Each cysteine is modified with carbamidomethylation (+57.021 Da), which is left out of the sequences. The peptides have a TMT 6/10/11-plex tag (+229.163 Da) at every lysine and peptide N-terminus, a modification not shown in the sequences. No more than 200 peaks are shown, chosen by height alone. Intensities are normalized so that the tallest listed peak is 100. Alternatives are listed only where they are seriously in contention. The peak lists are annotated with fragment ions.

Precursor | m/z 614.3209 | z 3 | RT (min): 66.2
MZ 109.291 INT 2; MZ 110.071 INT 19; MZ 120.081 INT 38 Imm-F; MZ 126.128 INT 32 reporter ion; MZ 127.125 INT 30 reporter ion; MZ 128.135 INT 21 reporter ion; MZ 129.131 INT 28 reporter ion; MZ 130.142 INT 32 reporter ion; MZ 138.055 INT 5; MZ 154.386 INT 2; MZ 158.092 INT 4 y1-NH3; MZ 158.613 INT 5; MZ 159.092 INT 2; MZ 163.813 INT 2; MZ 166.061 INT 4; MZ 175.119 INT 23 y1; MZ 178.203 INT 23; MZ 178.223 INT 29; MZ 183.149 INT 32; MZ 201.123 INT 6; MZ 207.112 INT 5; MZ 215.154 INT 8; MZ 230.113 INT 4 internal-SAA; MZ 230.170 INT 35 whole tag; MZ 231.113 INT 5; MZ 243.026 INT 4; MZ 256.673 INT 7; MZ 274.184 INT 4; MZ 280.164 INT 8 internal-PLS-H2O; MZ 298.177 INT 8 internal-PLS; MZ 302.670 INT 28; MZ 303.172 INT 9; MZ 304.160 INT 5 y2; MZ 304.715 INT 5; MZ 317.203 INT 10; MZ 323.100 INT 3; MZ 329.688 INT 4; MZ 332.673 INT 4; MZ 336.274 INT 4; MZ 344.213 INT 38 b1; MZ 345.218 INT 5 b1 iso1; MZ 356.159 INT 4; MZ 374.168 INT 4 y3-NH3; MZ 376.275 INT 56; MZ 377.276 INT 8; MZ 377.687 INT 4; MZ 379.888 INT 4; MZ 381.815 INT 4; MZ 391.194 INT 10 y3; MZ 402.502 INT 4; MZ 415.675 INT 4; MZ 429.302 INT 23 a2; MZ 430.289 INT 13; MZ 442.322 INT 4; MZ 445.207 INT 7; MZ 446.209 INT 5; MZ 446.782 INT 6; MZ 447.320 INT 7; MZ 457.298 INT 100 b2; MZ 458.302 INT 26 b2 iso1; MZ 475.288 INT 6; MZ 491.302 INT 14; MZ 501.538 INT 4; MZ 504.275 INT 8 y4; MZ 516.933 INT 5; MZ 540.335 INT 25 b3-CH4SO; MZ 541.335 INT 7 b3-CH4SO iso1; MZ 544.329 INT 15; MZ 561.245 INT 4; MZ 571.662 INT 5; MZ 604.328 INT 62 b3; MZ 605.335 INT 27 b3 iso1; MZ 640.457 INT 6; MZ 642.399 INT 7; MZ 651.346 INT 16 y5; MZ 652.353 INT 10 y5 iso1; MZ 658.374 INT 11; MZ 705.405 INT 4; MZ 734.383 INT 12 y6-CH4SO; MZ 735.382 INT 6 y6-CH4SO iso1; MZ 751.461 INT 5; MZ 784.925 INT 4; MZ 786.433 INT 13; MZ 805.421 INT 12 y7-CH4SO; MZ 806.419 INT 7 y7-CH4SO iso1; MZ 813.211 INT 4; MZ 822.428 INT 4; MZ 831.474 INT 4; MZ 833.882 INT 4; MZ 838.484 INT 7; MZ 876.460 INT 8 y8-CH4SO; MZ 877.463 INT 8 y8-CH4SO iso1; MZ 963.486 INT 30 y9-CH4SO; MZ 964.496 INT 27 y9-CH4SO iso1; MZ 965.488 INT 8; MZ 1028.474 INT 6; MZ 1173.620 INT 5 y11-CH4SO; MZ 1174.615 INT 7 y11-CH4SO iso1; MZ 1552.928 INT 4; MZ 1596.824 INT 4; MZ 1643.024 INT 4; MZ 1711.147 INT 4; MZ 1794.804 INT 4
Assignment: NIM[+15.9949]PLSAAM[+15.9949]FLSER (confidence 99%)
Mods: oxidation on M3 and oxidation on M9 | Molecular formula: C77[13C]4H134N19[15N]O24S2 | Calculated mass: 1839.9426 Da | Error: -0.9 ppm | Bonds covered: 8 of 13 | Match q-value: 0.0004 | Protein match: Ryanodine receptor 1 (Ryr1, E9PZQ0) | Protein positions: 1572-1585 | Protein's organism: Mus musculus | Stretches of unproven order: P4-M9

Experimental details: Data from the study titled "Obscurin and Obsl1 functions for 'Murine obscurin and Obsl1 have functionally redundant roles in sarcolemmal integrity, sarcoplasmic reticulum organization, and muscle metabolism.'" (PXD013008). Species: Mus musculus. Conditions of this sample: run type: fraction series; material: tibialis anterior muscle. Protein cleavage by trypsin. Measured on LTQ Orbitrap Elite (HCD).